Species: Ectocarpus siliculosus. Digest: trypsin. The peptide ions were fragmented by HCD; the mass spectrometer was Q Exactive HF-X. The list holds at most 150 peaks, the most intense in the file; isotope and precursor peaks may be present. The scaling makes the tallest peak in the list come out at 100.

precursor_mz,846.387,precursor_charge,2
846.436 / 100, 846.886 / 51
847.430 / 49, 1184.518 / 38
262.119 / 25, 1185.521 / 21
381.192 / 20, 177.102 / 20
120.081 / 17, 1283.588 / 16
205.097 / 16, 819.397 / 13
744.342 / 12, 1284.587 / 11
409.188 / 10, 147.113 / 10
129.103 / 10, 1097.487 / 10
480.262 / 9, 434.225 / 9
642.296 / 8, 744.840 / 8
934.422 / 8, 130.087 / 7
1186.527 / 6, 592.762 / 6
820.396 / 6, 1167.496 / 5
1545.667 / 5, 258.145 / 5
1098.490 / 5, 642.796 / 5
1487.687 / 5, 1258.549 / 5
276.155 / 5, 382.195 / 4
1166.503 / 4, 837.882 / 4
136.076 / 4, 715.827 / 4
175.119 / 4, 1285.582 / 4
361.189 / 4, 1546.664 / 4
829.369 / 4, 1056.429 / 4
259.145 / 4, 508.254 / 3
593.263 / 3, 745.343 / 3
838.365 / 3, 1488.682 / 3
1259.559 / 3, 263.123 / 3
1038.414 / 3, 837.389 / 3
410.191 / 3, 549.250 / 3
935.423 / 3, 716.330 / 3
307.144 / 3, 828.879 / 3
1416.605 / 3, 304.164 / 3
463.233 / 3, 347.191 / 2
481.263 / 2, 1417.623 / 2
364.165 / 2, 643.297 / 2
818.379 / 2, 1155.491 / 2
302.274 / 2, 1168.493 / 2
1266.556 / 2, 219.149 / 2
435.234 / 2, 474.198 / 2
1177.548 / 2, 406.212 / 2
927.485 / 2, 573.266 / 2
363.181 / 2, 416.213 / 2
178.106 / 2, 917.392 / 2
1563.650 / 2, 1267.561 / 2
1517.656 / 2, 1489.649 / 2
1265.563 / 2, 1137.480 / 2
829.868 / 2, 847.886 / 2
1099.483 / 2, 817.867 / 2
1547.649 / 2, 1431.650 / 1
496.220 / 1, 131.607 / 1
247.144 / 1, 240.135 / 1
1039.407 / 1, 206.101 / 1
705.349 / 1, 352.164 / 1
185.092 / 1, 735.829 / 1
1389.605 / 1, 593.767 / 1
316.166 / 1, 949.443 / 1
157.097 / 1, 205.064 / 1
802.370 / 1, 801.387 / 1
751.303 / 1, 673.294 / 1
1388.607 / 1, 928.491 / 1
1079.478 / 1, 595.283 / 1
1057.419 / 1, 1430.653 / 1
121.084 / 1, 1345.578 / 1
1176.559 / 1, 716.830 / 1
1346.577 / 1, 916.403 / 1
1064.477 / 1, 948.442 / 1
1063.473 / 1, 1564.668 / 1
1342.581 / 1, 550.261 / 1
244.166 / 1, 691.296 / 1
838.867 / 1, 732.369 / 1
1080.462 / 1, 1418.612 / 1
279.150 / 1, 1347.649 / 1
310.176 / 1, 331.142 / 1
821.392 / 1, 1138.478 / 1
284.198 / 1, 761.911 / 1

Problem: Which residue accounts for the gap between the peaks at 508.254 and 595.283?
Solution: They sit 87.029 apart, and that matches serine (S) (residue mass 87.032).

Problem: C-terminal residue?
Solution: K, lysine.

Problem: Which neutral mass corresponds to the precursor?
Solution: Using (m/z − 1.00728) × 2, the mass is 1690.759 Da.

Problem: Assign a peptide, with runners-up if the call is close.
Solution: GFGFVSYDNRDSAEK (secure, 99%)

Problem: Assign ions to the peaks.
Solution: 1184.518 -> y10; 262.119 -> b3; 1185.521 -> y10 13C; 381.192 -> a4; 177.102 -> a2; 120.081 -> imm. F; 1283.588 -> y11; 205.097 -> b2; 819.397 -> y7; 744.342 -> y13++; 1284.587 -> y11 13C; 409.188 -> b4; 147.113 -> y1; 129.103 -> y1-H2O; 1097.487 -> y9; 480.262 -> a5; 434.225 -> y4; 642.296 -> y11++; 744.840 -> y13++ 13C; 934.422 -> y8; 130.087 -> y1-NH3; 1186.527 -> y10 13C2; 592.762 -> y10++; 820.396 -> y7 13C; 1167.496 -> y10-NH3; 1545.667 -> b14; 258.145 -> y2-H2O; 1098.490 -> y9 13C; 642.796 -> y11++ 13C; 1487.687 -> y13; 1258.549 -> b11; 276.155 -> y2; 382.195 -> a4 13C; 1166.503 -> y10-H2O; 837.882 -> prec-NH3++; 136.076 -> imm. Y; 715.827 -> y12++; 1285.582 -> y11 13C2; 1546.664 -> b14 13C; 508.254 -> b5; 593.263 -> y10++ 13C; 745.343 -> y13++ 13C2; 1488.682 -> y13 13C; 1259.559 -> b11 13C; 263.123 -> b3 13C; 837.389 -> prec-H2O++; 410.191 -> b4 13C; 549.250 -> y5; 935.423 -> y8 13C; 716.330 -> y12++ 13C; 1416.605 -> b13; 304.164 -> GFV internal; 347.191 -> y3; 481.263 -> a5 13C; 643.297 -> y11++ 13C2; 1168.493 -> y10-NH3 13C; 1266.556 -> y11-NH3; 219.149 -> FV-CO internal; 416.213 -> y4-H2O; 178.106 -> a2 13C; 917.392 -> y8-NH3; 1267.561 -> y11-NH3 13C; 1517.656 -> a14; 1265.563 -> y11-H2O; 817.867 -> y14++; 1431.650 -> y12 13C; 247.144 -> FV internal; 206.101 -> b2 13C; 705.349 -> y6; 352.164 -> FGF internal; 735.829 -> y13-NH3++; 593.767 -> y10++ 13C2; 802.370 -> y7-NH3; 801.387 -> y7-H2O; 673.294 -> b12++; 1079.478 -> y9-H2O; 595.283 -> b6; 1430.653 -> y12; 121.084 -> imm. F 13C; 1345.578 -> b12; 716.830 -> y12++ 13C2; 1346.577 -> b12 13C; 916.403 -> y8-H2O; 1080.462 -> y9-NH3; 821.392 -> y7 13C2

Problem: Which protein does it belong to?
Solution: RRM domain-containing protein (Esi_0079_0044, D7G6S0), residues 203 to 217.

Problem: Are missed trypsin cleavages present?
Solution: Cleavage did not occur after R10; the total is 1.